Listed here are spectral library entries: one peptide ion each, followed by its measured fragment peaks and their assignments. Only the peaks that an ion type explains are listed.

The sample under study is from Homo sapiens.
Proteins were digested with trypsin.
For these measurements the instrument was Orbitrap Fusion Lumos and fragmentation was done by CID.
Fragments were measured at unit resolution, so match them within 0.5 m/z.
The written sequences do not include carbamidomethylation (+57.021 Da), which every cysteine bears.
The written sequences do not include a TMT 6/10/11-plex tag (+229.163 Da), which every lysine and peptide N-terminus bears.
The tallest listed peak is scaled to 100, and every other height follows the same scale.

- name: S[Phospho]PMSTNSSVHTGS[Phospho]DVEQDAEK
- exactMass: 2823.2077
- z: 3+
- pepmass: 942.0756
1390.64 9 [y11-H3PO4 M+1];
1389.60 13 [y11-H3PO4];
1289.68 13 [y10-H3PO4 M+1];
1288.62 20 [y10-H3PO4];
1214.92 64 [y20 2+];
1182.45 27 [b9-H2O];
1165.96 100 [y19 2+];
1162.50 12 [y8];
1125.19 25 [b18 2+];
1076.22 27 [b18-H3PO4 2+];
1067.45 18 [b17 2+];
1048.60 21 [y7 M+1];
1047.47 34 [y7];
1003.68 21 [b16 2+];
954.62 20 [b16-H3PO4 2+];
948.33 18 [y6];
889.82 46 [b15-H3PO4 2+ or b14 2+];
862.56 12 [y13 2+];
840.59 50 [b14-H3PO4 2+];
831.93 16 [b13 2+];
819.30 31 [y5];
813.12 36 [y12 2+ or b5];
802.41 10 [y5-NH3];
782.88 30 [b13-H3PO4 2+];
764.02 38 [y12-H3PO4 2+];
720.00 20 [b11 2+];
691.29 26 [y4];
670.93 11 [b11-H3PO4 2+];
669.49 27 [b10 2+];
625.26 13 [b3];
577.35 12 [y3 M+1];
576.36 54 [y3];
505.29 10 [y2];
397.16 34 [b1];
376.31 20 [y1]
$$$$
Chance of being right: 90%

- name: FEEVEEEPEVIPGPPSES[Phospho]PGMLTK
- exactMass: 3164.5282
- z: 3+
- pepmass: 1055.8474
1607.77 9 [y13 M+1];
1606.82 9 [y13];
1560.96 36 [b11 M+1];
1559.81 30 [b11];
1509.75 2 [y12];
1447.70 4 [b10 M+1];
1446.64 4 [b10];
1122.42 4 [b7 M+1];
1121.46 10 [b7];
1042.45 2 [y7];
992.37 2 [b6];
875.36 3 [y6];
863.41 1 [b5];
860.38 9 [y14 2+];
804.11 100 [y13 2+];
780.27 4 [b11 2+];
755.42 18 [y12 2+];
754.76 17 [y13-H3PO4 2+];
727.04 5 [y11 2+];
724.03 8 [b10 2+];
674.47 3 [b9 2+];
590.40 1 [y3]
$$$$
Chance of being right: 95%

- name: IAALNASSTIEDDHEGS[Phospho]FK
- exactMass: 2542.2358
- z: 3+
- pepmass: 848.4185
1531.77 19 [b13 M+1];
1530.81 21 [b13];
1128.74 58 [y7];
1052.11 100 [y18-H3PO4 2+];
1035.68 32 [b18-H3PO4 2+];
1016.78 19 [y17-H3PO4 2+];
962.09 48 [b17-H3PO4 2+];
927.70 22 [b16 2+];
899.10 67 [b15 2+];
834.61 52 [b14 2+];
783.52 18 [b6];
779.42 21 [y5-H3PO4 M+1];
778.29 43 [y5-H3PO4];
650.37 17 [y4-H3PO4 M+1];
649.35 71 [y4-H3PO4];
598.27 15 [b4];
564.71 17 [y7 2+];
523.40 27 [y2];
516.01 19 [y7-H3PO4 2+];
376.28 28 [y1]
$$$$
Chance of being right: 99%

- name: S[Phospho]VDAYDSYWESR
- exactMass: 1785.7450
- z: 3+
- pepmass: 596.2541
845.19 12 [b5];
827.26 14 [y6 or b5-H2O];
763.44 15 [b10 2+];
740.20 12 [y5];
683.23 17 [b4 M+1];
682.18 40 [b4];
577.12 100 [y4];
556.68 14 [b8-H3PO4 2+];
524.35 34 [b7 2+];
471.78 20 [y7 2+ or b6-H2O 2+];
397.14 11 [b1];
391.18 24 [y3]
$$$$
Chance of being right: 95%